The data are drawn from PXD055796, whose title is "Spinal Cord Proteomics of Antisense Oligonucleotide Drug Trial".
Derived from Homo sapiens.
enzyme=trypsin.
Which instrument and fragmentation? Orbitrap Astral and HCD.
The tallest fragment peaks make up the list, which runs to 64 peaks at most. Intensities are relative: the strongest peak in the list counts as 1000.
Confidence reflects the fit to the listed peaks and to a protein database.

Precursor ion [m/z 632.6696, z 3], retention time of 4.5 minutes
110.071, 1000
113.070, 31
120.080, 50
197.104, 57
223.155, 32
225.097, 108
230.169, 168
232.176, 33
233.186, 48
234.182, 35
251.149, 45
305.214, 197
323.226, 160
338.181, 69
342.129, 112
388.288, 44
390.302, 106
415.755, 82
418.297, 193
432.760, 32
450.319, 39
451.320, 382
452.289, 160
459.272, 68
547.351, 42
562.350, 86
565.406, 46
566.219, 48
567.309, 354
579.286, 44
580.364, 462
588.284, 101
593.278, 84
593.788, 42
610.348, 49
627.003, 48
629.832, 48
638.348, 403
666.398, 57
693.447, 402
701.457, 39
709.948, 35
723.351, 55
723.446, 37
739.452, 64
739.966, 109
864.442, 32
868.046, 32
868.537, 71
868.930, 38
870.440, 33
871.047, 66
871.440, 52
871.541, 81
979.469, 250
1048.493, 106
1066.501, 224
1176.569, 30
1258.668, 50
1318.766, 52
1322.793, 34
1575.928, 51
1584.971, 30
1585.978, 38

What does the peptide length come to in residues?
Number of residues: 11.

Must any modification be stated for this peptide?
Yes. On the peptide: a TMTpro tag on the N-terminus and a TMTpro tag on K11.

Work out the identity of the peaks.
110.071 [Imm-H], 580.364 [y2], 638.348 [b3], 693.447 [y3], 451.320 [y1], 567.309 [b2], 979.469 [b6], 1066.501 [b7], 305.214 [whole tag], 452.289 [b1], 342.129 [internal PED], 225.097 [internal SH], 1048.493 [b7-H2O], 562.350 [y2-H2O], 593.278 [b8-H2O^2], 415.755 [y4^2], 338.181 [internal SHL], 459.272 [y5^2], 197.104 [internal SH-CO], 723.351 [b10^2], 120.080 [Imm-F], 1258.668 [y8], 610.348 [a3], 627.003 [p-NH3^3], 566.219 [internal PEDSH], 629.832 [y8^2], 251.149 [internal HL], 223.155 [internal HL-CO], 864.442 [b5]

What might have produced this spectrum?
[TMTpro]-FDAPEDSHLEK[TMTpro]
Probability correct: 99%
Not ruled out: none close

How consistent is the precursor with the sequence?
With a calculated m/z of 632.6713, the error comes to -2.7 ppm.

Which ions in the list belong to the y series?
y1, y2, y3, y4, y5 and y8.

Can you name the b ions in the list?
b1, b2, b3, b5, b6, b7 and b10.

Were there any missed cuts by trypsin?
No missed sites.